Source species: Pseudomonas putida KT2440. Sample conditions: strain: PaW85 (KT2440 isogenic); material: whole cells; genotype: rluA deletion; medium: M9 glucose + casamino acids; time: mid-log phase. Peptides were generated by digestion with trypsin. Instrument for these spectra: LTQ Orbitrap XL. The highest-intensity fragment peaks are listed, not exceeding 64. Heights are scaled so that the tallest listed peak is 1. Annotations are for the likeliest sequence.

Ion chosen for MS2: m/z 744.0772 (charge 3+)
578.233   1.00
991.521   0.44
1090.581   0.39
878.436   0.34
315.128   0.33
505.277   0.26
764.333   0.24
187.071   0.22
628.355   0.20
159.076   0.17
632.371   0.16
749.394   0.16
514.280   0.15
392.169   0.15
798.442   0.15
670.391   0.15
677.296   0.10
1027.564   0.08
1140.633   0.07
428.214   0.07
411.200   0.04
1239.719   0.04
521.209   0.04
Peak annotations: 749.394 -> y6 | 878.436 -> y7 +E | 991.521 -> y8 +L | 1090.581 -> y9 +V | 670.391 -> b6 | 798.442 -> b7 +Q | 1027.564 -> b9 +QT | 514.280 -> b9(2+) | 1140.633 -> b10 +L | 1239.719 -> b11 +V | 505.277 -> b9-18(2+)
Call: VRLDSVQQTLVLEQDLFRA
Probability correct: 90%
PTMs: none | Molecular formula: C98H164N28O31 | Monoisotopic mass: 2229.2117 Da | Explained intensity: 45% | Cleavages seen: 7 of 18 | Protein match: Muramoyltetrapeptide carboxypeptidase (PP_4799, Q88DM6) | Position in protein: 294-312 | Precursor neutral mass: 2229.210 Da